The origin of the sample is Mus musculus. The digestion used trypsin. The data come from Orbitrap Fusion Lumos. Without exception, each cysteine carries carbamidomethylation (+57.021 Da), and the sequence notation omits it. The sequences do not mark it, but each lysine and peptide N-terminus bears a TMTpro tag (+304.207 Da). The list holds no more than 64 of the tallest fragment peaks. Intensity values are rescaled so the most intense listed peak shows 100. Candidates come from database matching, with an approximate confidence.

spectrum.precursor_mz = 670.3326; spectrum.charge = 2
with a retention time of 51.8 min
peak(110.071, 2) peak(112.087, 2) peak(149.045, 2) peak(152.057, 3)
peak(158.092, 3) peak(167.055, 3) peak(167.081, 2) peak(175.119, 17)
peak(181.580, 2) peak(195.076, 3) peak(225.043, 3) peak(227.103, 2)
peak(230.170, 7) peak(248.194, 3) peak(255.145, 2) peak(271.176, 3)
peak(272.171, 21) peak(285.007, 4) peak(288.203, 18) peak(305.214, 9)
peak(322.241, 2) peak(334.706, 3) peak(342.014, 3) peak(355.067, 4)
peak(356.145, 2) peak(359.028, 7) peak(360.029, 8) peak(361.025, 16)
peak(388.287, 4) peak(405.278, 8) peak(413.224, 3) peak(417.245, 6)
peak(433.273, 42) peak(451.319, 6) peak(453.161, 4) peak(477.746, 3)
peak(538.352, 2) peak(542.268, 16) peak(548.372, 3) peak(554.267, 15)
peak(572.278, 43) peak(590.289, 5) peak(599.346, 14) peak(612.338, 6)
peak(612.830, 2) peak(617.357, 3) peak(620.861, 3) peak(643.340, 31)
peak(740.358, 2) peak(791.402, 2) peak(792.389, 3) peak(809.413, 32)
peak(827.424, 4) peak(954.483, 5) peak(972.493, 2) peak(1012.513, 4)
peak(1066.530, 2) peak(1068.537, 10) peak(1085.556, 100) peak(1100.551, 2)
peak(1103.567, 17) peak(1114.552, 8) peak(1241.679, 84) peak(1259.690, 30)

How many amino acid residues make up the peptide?
It contains 8 residues.

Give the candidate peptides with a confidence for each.
* QPS(ph)PEELR (99%)

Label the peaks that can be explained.
b1 433.273 | y7-98 809.413 | y5 643.340 | y2 288.203 | y1 175.119 | b3-98 599.346 | cleaved tag 305.214 | a1 405.278 | y3 417.245 | b6-98 954.483 | y2-17 271.176 | y1-17 158.092 | R-17 immonium 112.087 | internal-PEE 356.145

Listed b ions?
b1.

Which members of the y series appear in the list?
y1, y2, y3 and y5.